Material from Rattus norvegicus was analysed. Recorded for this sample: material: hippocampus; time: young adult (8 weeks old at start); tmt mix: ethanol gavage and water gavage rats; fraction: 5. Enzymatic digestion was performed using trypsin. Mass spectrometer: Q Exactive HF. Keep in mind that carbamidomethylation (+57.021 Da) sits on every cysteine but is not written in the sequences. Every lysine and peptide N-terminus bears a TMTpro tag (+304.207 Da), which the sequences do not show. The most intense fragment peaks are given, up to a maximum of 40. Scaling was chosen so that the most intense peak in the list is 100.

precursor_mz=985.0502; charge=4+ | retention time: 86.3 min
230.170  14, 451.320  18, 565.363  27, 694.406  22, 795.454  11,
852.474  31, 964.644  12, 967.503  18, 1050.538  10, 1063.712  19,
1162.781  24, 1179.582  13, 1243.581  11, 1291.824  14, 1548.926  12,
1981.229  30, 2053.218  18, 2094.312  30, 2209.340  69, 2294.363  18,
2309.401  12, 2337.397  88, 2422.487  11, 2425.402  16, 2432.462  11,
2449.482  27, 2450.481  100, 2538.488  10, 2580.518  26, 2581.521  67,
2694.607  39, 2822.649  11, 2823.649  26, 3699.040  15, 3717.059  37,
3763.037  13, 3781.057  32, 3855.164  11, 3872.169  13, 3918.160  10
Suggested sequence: KLNVVEQEKIDQLMIEM[Oxidation]DGTENK
ID confidence: 0.98
Modified residues: oxidation on M17
Calculated mass: 3936.1694 Da
Precursor error: +0.6 ppm
Intensity explained: 73%
Precursor neutral mass: 3936.172 Da
Annotation: {"451.320": "y1", "565.363": "y2", "694.406": "y3", "795.454": "y4", "852.474": "y5", "964.644": "b3", "967.503": "y6", "1050.538": "y7-CH4SO", "1063.712": "b4", "1162.781": "b5", "1179.582": "y8-CH4SO", "1243.581": "y8", "1291.824": "b6", "1548.926": "b8", "1981.229": "b9", "2094.312": "b10", "2209.340": "b11", "2309.401": "a12", "2337.397": "b12", "2422.487": "a13", "2432.462": "b13-H2O", "2450.481": "b13", "2581.521": "b14", "2694.607": "b15", "2823.649": "b16"}